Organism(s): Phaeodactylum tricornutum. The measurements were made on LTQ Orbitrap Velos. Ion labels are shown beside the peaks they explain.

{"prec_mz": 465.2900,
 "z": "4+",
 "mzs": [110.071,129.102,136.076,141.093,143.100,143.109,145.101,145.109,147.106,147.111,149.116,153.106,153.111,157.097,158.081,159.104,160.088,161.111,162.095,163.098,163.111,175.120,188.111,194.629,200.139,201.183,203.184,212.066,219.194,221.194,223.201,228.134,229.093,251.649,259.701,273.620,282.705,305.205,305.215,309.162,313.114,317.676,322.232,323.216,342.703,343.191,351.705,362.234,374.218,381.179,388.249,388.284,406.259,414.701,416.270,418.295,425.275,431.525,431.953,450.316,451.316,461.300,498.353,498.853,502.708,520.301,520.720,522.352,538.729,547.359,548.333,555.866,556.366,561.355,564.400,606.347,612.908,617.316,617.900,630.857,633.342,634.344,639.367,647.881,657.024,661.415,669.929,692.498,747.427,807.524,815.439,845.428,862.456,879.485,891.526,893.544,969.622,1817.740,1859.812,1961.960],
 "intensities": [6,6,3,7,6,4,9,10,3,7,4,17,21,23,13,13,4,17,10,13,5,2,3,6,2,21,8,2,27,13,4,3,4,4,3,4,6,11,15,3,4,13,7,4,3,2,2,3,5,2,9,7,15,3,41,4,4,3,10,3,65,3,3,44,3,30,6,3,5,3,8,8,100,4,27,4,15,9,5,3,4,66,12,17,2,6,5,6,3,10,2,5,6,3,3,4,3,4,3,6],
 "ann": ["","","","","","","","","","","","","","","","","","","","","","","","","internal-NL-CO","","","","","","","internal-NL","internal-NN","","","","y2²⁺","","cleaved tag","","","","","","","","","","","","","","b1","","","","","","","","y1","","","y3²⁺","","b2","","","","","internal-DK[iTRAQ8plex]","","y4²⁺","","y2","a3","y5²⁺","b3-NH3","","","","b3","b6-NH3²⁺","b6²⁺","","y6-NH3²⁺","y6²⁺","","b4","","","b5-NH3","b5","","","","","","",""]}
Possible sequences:
- [iTRAQ8plex]-TNNLDK[iTRAQ8plex]LK[iTRAQ8plex], very strong
PTMs: an iTRAQ 8-plex tag on the N-terminus, an iTRAQ 8-plex tag on K6 and an iTRAQ 8-plex tag on K8; Mass error: -7.7 ppm; Measured neutral mass: 1857.131 Da